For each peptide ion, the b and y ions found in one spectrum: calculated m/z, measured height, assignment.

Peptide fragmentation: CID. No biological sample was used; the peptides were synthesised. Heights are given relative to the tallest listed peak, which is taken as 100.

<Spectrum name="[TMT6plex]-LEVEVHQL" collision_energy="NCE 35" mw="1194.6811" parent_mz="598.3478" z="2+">
<mz_array>532.801 468.771 700.408 799.476 936.535 496.288 397.219 260.160 472.297 571.365 724.399</mz_array>
<intensity_array>100 32 28 28 24 10 7 4 3 1 1</intensity_array>
<ann>"b7++" "b6++" "b4" "b5" "b6" "y4" "y3" "y2" "b2" "b3" "y6"</ann>
</Spectrum>

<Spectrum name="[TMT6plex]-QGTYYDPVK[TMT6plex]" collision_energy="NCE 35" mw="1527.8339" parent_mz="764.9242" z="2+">
<mz_array>957.452 572.397 376.276 679.361 1153.573 1171.620 687.424 842.425 358.229 516.298 1013.551 850.487 415.250 475.344 1114.598</mz_array>
<intensity_array>100 95 13 5 5 5 4 4 3 3 3 2 1 1 1</intensity_array>
<ann>"b6" "y3" "y1" "b4" "b8" "y8" "y4" "b5" "b1" "b3" "y6" "y5" "b2" "y2" "y7"</ann>
</Spectrum>

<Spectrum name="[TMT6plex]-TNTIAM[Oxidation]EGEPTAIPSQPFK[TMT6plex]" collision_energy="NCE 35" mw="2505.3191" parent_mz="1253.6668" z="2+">
<mz_array>932.540 1574.793 1192.572 1314.762 620.397 730.430 1045.624 1461.709 659.393 1006.508 1500.826 1116.661 1886.937 1443.804 376.276 546.308 748.456 877.465 1390.672 835.488 1063.529 1629.869 1847.941 445.261 1217.709 1758.878 1776.904</mz_array>
<intensity_array>100 39 32 30 28 10 10 10 7 7 7 5 5 4 3 3 3 3 3 2 2 2 2 1 1 1 1</intensity_array>
<ann>"y6" "b13" "b9" "y10" "y3" "b5" "y7" "b12" "b4" "b7" "y12" "y8" "b16" "y11" "y1" "b3" "y4" "b6" "b11" "y5" "b8" "y13" "y15" "b2" "y9" "b15" "y14"</ann>
</Spectrum>

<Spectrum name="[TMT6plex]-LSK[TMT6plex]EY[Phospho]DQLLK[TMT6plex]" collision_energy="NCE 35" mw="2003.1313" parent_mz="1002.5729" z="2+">
<mz_array>1274.643 730.502 376.276 1628.870 831.449 489.360 916.587 787.544 1515.786 814.939 1088.559 602.444 1661.892 1402.702 845.529 758.397 343.254 1574.859 1159.616 430.286 637.825 701.855 1217.602</mz_array>
<intensity_array>100 94 36 35 21 20 20 16 13 12 11 10 9 8 7 6 5 4 3 2 2 2 2</intensity_array>
<ann>"b6" "y4" "y1" "b9" "y9++" "y2" "b4" "b3" "b8" "b9++" "y6" "y3" "y9" "b7" "y5" "b8++" "b1" "y8" "b5" "b2" "b6++" "b7++" "y7"</ann>
</Spectrum>

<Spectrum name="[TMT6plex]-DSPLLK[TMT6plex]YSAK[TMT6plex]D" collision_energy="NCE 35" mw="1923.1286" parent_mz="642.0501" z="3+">
<mz_array>790.477 556.858 746.961 812.435 345.197 681.905 585.350 649.372 432.229 562.340 755.450 491.303 717.424 698.434 1169.693 529.282 1112.708 1282.777</mz_array>
<intensity_array>100 63 48 27 26 24 21 17 16 14 14 8 7 5 3 2 1 1</intensity_array>
<ann>"y10++" "b6++" "y9++" "y5" "b1" "b8++" "y6++" "y4" "b2" "y3" "b5" "y2" "b9++" "y8++" "y6" "b3" "b6" "y7"</ann>
</Spectrum>

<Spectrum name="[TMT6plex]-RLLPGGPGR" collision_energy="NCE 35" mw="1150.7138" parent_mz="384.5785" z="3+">
<mz_array>540.289 270.648 443.236 489.308 412.271 306.723 193.611 250.181 499.355 175.119 386.271 460.798 329.193 355.250 612.439 653.373 766.514 823.535 165.100 232.140 327.190</mz_array>
<intensity_array>100 92 62 62 61 41 39 28 27 15 13 13 11 9 8 8 4 4 2 2 2</intensity_array>
<ann>"y6" "y6++" "y5" "b8++" "b6++" "b3++" "y4++" "b2++" "b2" "y1" "b1" "b7++" "y3" "b4++" "b3" "y7" "b5" "b6" "y3++" "y2" "y7++"</ann>
</Spectrum>

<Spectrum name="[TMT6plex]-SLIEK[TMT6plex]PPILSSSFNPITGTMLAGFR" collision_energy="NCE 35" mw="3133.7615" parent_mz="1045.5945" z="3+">
<mz_array>986.580 1163.624 668.934 725.476 1029.671 953.487 1277.667 515.339 852.440 672.413 1232.185 768.992 929.558 812.508 856.024 1091.648 1296.707 1353.249 1511.767 1685.832 1424.735 430.286 1798.916 543.370 563.330 1409.791 1598.800 1066.571 1480.832 1035.106 795.418 1005.030 1142.172 1286.727 1336.860 1343.269 1378.787 1449.944 450.246 694.370 1221.206 317.202 379.209 843.419 956.503 1053.556 1126.724 1170.683 1223.776 1972.152 712.871 756.387 799.903 1407.298 1536.977 1711.041 1858.109</mz_array>
<intensity_array>100 63 34 32 28 22 22 20 18 17 17 14 14 12 10 10 10 10 10 10 9 8 8 7 7 7 7 6 6 5 4 4 4 4 4 4 4 4 3 3 3 2 2 2 2 2 2 2 2 2 1 1 1 1 1 1 1</intensity_array>
<ann>"b14++" "y11" "b8++" "b9++" "b5" "y9" "y12" "b5++" "y8" "b4" "y21++" "b10++" "b13++" "b11++" "b12++" "b16++" "y22++" "y23++" "y14" "y16" "y13" "b2" "y17" "b3" "y5" "y24++" "y15" "y10" "b24++" "b15++" "y7" "y19++" "b17++" "b20++" "b8" "b21++" "b22++" "b9" "y4" "y6" "b19++" "b1" "y3" "y16++" "y18++" "y20++" "b6" "b18++" "b7" "b14" "y13++" "y14++" "y15++" "b23++" "b10" "b12" "b13"</ann>
</Spectrum>